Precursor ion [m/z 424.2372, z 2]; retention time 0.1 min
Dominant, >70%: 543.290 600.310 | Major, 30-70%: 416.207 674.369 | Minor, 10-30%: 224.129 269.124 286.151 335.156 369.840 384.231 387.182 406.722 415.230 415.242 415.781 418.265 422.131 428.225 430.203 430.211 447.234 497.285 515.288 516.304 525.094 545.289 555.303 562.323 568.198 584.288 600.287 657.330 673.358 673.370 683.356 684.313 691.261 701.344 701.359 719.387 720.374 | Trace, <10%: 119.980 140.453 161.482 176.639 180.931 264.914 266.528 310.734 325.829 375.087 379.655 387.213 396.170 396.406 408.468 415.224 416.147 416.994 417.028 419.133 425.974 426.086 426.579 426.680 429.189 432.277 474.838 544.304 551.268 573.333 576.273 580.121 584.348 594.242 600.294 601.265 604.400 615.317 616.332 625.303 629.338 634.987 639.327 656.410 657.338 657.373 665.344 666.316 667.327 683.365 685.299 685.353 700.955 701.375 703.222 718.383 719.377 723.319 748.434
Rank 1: ERGSIGTK, good, 95%
Modified residues: none
Formula: C34H62N12O13
Theoretical neutral mass: 846.4559 Da
Error: +4.6 ppm
Share of listed intensity explained: 29%
Bond coverage: 5 of 7
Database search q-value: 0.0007
Protein: Sterol carrier protein 2 (Scp2, P32020)
Peak assignments: {"269.12": "b2-NH3", "286.15": "b2", "415.23": "parent-H2O^2", "418.27": "y4", "430.20": "b4", "543.29": "b5", "544.30": "y6-H2O", "545.29": "y6-NH3", "562.32": "y6", "600.31": "b6", "683.36": "b7-H2O", "701.36": "b7"}

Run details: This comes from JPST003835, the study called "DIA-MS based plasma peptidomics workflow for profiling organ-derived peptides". The specimen is from Mus musculus. Recorded for this sample: material: liver; extract: endogenous peptide extract. Peptides analyzed as is, no protease digest. Acquired on timsTOF HT.